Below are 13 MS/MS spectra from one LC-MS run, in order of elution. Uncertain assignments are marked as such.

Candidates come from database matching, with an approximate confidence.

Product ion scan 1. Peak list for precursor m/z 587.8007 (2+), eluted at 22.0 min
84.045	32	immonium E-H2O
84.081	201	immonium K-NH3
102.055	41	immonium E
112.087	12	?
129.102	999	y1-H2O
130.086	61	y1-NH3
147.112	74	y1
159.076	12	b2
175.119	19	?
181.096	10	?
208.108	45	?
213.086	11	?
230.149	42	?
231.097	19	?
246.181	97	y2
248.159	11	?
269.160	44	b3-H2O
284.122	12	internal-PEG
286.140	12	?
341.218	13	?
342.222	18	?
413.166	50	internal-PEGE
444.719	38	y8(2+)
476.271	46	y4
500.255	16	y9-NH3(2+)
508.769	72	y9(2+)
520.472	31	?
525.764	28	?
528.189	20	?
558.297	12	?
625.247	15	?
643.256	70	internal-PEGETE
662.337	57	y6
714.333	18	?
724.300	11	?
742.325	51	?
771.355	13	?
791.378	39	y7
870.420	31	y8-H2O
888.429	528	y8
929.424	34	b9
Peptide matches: {"GTKPEGETEVK": "99%"}
Matched intensity: 86%; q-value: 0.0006

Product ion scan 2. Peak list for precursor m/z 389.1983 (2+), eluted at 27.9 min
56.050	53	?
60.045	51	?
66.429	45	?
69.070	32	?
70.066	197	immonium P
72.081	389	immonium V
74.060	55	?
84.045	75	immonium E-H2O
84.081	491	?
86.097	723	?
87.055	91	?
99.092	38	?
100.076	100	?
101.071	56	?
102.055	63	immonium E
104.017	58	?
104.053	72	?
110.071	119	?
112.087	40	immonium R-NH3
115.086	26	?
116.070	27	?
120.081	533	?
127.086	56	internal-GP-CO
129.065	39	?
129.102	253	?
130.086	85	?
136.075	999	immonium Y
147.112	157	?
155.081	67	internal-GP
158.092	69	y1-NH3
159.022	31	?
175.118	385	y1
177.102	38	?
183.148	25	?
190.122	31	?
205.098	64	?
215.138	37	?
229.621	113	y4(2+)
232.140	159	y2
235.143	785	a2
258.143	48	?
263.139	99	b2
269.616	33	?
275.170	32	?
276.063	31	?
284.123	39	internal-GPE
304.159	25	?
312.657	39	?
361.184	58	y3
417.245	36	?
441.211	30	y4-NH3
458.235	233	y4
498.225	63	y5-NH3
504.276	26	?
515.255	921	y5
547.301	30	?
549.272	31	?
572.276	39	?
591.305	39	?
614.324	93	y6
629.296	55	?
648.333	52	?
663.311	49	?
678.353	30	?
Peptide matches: {"YVGPEGR": "99%"}
Matched intensity: 56%; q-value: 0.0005

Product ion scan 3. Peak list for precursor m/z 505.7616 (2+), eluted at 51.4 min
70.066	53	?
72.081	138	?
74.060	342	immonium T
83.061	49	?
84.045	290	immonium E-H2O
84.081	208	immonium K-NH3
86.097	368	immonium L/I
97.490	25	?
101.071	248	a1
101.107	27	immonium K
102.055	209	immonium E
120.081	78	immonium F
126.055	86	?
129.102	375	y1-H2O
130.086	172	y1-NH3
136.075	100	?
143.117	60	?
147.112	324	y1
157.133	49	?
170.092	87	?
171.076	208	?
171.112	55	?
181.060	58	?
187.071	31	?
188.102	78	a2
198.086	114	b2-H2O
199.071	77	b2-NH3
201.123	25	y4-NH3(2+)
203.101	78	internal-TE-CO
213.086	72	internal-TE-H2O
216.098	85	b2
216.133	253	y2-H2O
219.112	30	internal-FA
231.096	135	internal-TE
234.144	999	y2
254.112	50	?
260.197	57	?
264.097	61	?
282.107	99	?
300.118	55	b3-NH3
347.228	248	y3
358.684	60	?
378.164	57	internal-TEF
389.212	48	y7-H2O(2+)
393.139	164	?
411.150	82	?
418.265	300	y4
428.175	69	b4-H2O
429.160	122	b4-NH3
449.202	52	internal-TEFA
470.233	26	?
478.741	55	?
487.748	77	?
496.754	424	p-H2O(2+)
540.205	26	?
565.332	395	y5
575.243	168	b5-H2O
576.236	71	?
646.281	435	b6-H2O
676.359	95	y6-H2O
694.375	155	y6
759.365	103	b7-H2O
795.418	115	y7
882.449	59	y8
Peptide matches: {"QSTEFAISK": "99%"}
Matched intensity: 80%; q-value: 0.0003

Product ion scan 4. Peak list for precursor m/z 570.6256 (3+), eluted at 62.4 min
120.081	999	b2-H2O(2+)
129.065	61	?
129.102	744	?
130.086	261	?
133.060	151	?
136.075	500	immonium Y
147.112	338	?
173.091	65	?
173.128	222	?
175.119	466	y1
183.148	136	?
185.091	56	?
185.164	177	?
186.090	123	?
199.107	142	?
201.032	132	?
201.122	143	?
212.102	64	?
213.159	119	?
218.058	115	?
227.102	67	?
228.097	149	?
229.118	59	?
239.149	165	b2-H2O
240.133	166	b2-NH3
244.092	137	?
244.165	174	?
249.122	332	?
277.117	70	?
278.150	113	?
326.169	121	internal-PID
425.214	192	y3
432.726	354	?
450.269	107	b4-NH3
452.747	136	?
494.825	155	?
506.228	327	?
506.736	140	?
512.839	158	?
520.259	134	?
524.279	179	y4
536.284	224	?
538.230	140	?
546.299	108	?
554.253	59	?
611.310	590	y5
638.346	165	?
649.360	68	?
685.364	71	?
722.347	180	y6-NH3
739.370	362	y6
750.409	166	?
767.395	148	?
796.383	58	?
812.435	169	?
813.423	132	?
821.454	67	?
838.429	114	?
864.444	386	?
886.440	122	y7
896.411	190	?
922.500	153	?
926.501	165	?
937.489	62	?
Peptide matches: {"QKPIDQNFQSVSYR": "90%"}
Matched intensity: 34%; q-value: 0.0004

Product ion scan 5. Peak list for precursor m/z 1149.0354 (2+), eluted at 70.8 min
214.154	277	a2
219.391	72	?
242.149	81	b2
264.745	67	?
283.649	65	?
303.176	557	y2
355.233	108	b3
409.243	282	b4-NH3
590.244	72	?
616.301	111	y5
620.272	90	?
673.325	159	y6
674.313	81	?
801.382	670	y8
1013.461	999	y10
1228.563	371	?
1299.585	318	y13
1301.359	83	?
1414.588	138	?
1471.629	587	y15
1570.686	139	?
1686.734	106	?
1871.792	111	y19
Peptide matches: {"QILAADDVGDASQPDGAGPTDQR": "99%"}
Matched intensity: 77%; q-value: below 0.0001

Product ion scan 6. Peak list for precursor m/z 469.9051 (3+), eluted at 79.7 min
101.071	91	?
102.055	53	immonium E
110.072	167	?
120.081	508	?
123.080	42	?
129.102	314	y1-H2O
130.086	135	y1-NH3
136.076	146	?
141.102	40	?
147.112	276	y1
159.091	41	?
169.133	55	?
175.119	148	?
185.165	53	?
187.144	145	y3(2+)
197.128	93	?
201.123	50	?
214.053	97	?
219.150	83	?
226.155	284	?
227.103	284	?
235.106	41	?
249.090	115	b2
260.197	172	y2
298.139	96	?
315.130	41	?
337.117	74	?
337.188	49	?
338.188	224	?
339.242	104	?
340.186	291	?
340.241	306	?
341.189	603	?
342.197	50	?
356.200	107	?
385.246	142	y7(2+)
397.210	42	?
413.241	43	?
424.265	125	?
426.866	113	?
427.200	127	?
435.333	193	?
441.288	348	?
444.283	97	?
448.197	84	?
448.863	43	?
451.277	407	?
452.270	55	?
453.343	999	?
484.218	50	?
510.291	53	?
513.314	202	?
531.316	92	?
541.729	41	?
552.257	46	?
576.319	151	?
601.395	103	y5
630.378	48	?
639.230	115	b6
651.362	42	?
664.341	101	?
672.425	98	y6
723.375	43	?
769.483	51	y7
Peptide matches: {"TM[+15.9949]STSDPAEVLIK": "90%"}
Matched intensity: 18%; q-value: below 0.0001

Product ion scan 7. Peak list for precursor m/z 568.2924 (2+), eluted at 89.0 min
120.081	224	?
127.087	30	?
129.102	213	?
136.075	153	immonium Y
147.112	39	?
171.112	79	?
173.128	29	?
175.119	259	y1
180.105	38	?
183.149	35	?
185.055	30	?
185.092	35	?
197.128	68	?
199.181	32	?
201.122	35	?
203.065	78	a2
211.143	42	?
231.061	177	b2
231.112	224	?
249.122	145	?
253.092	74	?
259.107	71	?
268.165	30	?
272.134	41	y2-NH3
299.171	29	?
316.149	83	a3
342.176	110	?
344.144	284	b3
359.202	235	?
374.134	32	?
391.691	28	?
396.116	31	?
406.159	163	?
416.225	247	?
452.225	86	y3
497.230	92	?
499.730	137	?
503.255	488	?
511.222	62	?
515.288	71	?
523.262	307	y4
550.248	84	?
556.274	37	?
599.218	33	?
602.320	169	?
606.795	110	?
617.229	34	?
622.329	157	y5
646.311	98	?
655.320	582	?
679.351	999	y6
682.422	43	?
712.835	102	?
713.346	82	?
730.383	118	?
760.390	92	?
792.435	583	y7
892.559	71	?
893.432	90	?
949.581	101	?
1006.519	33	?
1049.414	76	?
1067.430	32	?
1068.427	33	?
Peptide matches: {"DDILGVAYNR": "99%"}
Matched intensity: 38%; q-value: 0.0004

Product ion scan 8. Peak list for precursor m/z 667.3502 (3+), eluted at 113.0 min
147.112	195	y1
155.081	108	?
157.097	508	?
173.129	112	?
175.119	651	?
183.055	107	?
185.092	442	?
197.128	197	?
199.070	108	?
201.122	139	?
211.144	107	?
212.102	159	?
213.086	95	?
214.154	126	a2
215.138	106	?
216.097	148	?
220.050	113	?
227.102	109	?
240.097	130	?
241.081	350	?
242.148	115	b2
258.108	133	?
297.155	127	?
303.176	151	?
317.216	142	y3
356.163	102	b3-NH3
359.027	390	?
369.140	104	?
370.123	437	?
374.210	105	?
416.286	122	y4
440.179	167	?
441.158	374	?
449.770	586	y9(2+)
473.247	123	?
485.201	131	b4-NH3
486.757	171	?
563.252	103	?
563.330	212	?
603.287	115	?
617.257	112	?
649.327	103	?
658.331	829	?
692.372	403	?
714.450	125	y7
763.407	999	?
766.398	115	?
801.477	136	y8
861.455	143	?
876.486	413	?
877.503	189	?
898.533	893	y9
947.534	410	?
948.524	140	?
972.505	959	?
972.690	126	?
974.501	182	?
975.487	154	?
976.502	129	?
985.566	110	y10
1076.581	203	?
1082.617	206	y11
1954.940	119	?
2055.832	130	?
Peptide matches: {"QLMELDTSPSPSAQVVGLK": "99%"}
Matched intensity: 20%; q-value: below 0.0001

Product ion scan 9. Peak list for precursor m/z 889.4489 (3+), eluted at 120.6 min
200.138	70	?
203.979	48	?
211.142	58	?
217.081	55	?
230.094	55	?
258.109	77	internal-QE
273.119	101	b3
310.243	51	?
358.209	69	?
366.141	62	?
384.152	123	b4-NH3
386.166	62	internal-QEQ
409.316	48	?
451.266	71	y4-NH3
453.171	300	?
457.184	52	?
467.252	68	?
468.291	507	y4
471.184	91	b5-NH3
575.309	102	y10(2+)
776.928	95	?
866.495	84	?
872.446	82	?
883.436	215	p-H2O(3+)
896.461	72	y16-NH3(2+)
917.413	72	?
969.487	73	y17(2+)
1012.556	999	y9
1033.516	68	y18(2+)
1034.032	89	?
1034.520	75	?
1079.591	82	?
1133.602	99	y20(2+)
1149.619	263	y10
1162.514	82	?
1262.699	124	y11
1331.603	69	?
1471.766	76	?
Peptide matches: {"QGSQSLQEQEAFALHPSNFVPPVR": "90%"}
Matched intensity: 64%; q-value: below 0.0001

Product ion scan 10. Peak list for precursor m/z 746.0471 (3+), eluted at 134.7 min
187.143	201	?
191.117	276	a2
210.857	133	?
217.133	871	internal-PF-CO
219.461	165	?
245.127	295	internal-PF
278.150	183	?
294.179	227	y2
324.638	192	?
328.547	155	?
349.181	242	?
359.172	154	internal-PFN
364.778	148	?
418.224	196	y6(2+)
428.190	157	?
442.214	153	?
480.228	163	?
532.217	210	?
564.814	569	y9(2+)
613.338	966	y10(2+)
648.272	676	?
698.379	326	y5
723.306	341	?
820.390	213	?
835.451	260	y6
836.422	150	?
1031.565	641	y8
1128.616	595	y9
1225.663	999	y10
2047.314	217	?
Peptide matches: {"FAPFNSVM[+15.9949]TPPPVHYLQFK": "90%"}
Matched intensity: 63%; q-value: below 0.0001

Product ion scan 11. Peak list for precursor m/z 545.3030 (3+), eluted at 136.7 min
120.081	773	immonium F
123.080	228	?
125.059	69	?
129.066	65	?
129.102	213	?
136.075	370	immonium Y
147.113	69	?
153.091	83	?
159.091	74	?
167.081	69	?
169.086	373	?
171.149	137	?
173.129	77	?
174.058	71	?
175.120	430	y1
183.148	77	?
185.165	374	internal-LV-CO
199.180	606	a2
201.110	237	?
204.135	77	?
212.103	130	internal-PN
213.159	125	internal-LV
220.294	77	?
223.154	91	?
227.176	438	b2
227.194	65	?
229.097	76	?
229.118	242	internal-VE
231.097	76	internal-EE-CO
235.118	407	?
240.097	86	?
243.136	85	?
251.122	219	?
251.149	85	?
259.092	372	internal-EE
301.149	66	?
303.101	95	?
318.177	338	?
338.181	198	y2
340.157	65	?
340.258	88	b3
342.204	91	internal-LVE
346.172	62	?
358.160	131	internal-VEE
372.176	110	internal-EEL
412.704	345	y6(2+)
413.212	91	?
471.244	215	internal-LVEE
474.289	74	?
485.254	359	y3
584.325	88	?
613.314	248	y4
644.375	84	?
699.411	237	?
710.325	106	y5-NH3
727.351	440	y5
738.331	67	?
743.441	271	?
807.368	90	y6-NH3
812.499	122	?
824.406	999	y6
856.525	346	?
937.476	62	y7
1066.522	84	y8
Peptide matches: {"IILVEELPNQFYR": "99%"}
Matched intensity: 59%; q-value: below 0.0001

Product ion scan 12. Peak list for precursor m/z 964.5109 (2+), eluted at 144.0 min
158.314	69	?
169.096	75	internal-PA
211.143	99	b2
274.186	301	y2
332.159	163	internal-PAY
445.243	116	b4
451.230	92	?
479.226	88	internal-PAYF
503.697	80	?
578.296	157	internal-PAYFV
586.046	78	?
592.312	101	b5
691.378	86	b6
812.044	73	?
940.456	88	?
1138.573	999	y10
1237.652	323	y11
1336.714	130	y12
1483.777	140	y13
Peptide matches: {"LPAYFVVPTPLPEDDVR": "90%"}
Matched intensity: 85%; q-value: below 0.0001

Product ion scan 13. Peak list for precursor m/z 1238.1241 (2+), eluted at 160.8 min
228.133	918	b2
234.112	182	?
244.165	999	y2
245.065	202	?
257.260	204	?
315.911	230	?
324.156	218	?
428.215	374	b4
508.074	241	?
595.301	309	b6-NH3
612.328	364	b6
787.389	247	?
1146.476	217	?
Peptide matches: {"NLEALALDMM[+15.9949]ESEQVVDLTLPK": "30%", "NLEALALDM[+15.9949]MESEQVVDLTLPK": "30%"}
The peaks do not settle the modification site.

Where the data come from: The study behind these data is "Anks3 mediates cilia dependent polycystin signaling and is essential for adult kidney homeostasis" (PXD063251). Sample organism: Mus musculus. The sample: strain: Pkd1 flox/flox; Pax8rtTA; TetOCre; material: primary kidney cell culture; extract: anti-Anks3 immunoprecipitate, 75 kDa gel band. For digestion, trypsin was used. Analysis was carried out on Q Exactive Plus.